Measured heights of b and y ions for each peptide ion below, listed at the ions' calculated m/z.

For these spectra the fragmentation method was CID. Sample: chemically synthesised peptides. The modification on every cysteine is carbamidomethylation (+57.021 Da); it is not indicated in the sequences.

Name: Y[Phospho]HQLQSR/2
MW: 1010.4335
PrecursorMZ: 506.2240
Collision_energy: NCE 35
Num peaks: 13
175.119 5 y1
262.151 13 y2
375.652 1 b5^2+
381.096 100 b2
384.709 22 y6^2+
390.210 27 y3
419.168 1 b6^2+
503.294 3 y4
622.238 15 b4
631.352 87 y5
750.297 15 b5
768.411 1 y6
837.329 4 b6

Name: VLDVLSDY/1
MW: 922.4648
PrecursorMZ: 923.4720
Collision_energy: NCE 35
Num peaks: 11
297.108 3 y2
328.187 30 b3
384.140 3 y3
427.255 33 b4
497.224 17 y4
540.339 67 b5
596.293 9 y5
627.371 22 b6
711.320 6 y6
742.398 100 b7
824.404 2 y7

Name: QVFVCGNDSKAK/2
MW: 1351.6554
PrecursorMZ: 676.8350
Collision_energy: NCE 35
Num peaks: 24
218.150 2 y2
228.134 2 b2
346.245 1 y3
375.203 7 b3
433.277 9 y4
440.203 3 y8^2+
474.271 6 b4
489.737 6 y9^2+
548.304 4 y5
563.271 100 y10^2+
568.264 4 b10^2+
603.782 4 b11^2+
612.806 11 y11^2+
634.302 3 b5
662.347 3 y6
691.323 1 b6
719.368 17 y7
879.399 31 y8
920.393 4 b8
978.467 12 y9
1125.536 27 y10
1135.520 3 b10
1206.557 2 b11
1224.604 1 y11

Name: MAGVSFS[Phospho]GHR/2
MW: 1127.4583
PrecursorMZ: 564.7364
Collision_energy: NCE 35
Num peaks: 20
175.119 13 y1
203.085 14 b2
260.106 29 b3
312.178 3 y2
359.175 35 b4
369.199 14 y3
385.653 6 y6^2+
435.187 5 y7^2+
446.207 11 b5
463.698 60 y8^2+
477.681 2 b9^2+
499.216 27 y9^2+
536.198 42 y4
593.275 2 b6
683.266 19 y5
770.298 100 y6
869.367 5 y7
926.388 17 y8
954.354 8 b9
997.425 3 y9

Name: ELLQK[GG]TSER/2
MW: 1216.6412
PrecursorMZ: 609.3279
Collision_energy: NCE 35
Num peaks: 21
175.119 7 y1
243.134 15 b2
304.162 11 y2
356.218 9 b3
367.693 5 y5^2+
391.194 46 y3
414.235 4 b6^2+
431.723 30 y6^2+
457.751 2 b7^2+
484.277 16 b4
488.265 100 y7^2+
492.241 80 y4
522.272 3 b8^2+
544.807 18 y8^2+
726.414 16 b5
734.379 73 y5
827.462 12 b6
862.438 43 y6
914.494 4 b7
975.522 17 y7
1043.537 7 b8

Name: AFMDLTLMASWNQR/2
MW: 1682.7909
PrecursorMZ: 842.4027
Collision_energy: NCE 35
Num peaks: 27
303.178 11 y2
350.153 3 b3
417.220 39 y3
446.708 5 y7^2+
465.180 3 b4
503.250 8 y8^2+
553.774 5 y9^2+
578.264 11 b5
603.300 42 y4
610.316 8 y10^2+
667.830 8 y11^2+
679.312 29 b6
690.332 100 y5
733.350 11 y12^2+
761.369 76 y6
792.396 42 b7
806.884 26 y13^2+
892.409 42 y7
923.437 24 b8
994.474 66 b9
1005.493 24 y8
1081.506 24 b10
1106.541 13 y9
1267.585 8 b11
1334.652 8 y11
1381.628 11 b12
1509.687 5 b13

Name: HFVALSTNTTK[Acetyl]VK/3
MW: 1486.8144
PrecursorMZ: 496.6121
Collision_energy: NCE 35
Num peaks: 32
147.113 10 y1
228.124 3 b4^2+
246.181 17 y2
259.171 1 y4^2+
284.666 5 b5^2+
285.135 6 b2
309.695 5 y5^2+
328.182 15 b6^2+
366.716 26 y6^2+
378.706 9 b7^2+
384.203 3 b3
416.287 23 y3
417.240 61 y7^2+
435.727 17 b8^2+
455.240 17 b4
460.756 23 y8^2+
486.251 100 b9^2+
517.334 67 y4
536.775 11 b10^2+
552.817 1 y10^2+
568.324 48 b5
618.382 52 y5
621.828 33 b11^2+
655.356 39 b6
671.362 97 b12^2+
675.885 17 y12^2+
732.425 46 y6
756.404 17 b7
833.473 5 y7
870.447 9 b8
920.505 3 y8
1072.542 1 b10